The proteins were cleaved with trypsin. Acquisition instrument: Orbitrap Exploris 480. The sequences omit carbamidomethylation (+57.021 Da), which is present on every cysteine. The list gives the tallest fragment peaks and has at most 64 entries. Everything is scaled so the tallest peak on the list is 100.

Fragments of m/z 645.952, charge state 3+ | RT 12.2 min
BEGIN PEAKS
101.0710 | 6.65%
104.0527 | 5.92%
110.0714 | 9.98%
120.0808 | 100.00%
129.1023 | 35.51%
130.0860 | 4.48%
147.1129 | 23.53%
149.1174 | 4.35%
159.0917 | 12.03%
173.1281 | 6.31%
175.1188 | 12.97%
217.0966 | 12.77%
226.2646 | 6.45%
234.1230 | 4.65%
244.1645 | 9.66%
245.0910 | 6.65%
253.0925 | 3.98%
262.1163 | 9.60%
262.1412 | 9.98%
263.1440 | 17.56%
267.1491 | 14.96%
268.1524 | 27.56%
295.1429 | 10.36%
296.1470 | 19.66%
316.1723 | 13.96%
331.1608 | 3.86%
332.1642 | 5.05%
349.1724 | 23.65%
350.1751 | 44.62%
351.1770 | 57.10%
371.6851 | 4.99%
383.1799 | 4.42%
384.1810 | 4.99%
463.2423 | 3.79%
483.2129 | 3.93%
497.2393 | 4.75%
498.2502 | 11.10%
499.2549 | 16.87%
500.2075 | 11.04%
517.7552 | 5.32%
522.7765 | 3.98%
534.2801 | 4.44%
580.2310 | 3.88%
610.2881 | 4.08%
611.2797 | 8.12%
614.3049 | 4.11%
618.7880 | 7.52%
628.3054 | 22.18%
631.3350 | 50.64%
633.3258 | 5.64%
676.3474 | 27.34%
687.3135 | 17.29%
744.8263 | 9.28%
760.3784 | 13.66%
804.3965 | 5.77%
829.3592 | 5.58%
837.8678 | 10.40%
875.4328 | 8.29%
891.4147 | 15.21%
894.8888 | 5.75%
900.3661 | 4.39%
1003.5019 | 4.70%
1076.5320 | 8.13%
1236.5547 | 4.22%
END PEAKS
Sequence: FNWDHCGKMEPACKR (confidence 99%)
PTMs: only the fixed ones
Calculated mass: 1934.8338 Da
Explained intensity: 41%
Backbone bonds with an ion: 12 of 14
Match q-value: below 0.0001
Protein match: Folate receptor beta (FOLR2, P14207)
Measured neutral mass: 1934.834 Da
Marked peaks:
- imm. M, 104.0527
- imm. H, 110.0714
- imm. F, 120.0808
- imm. W, 159.0917
- y1, 175.1188
- a2, 234.1230
- b2-NH3, 245.0910
- int. DH, 253.0925
- b2, 262.1163
- y5^2, 316.1723
- y6-H2O^2, 371.6851
- y3, 463.2423
- int. HCGK, 483.2129
- y4, 534.2801
- b9-NH3^2, 580.2310
- y5-NH3, 614.3049
- y10^2, 618.7880
- y5, 631.3350
- y11^2, 687.3135
- y12^2, 744.8263
- y6, 760.3784
- y13-NH3^2, 829.3592
- y13^2, 837.8678
- y7, 891.4147
- y14^2, 894.8888
- y9, 1076.5320
- y10, 1236.5547